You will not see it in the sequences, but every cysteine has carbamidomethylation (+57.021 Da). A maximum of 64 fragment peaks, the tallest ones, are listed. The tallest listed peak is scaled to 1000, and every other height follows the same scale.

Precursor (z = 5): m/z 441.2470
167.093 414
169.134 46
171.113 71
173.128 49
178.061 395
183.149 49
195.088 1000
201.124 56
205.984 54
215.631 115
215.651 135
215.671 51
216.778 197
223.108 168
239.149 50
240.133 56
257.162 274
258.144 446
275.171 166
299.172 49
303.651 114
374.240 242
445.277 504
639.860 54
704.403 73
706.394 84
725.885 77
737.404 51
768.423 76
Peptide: GHPVKLEHIDKFADGIAVQK (0.60); or other (0.40)
Observed mass: 2201.199 Da
Peak assignments:
275.17: y2
374.24: y3
445.28: y4
195.09: b2
257.16: y2-H2O
258.14: y2-NH3
167.09: a2
171.11: int. GI
299.17: int. AVQ

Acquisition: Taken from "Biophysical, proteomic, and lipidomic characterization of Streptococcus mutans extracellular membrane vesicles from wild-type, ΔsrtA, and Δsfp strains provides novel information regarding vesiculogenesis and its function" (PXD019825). Taxonomy: Streptococcus mutans serotype C. Conditions of this sample: material: cytoplasmic membrane; medium: Terleckyj defined medium; genotype: srtA deletion. The digesting enzyme was trypsin. Acquisition instrument: Q Exactive HF.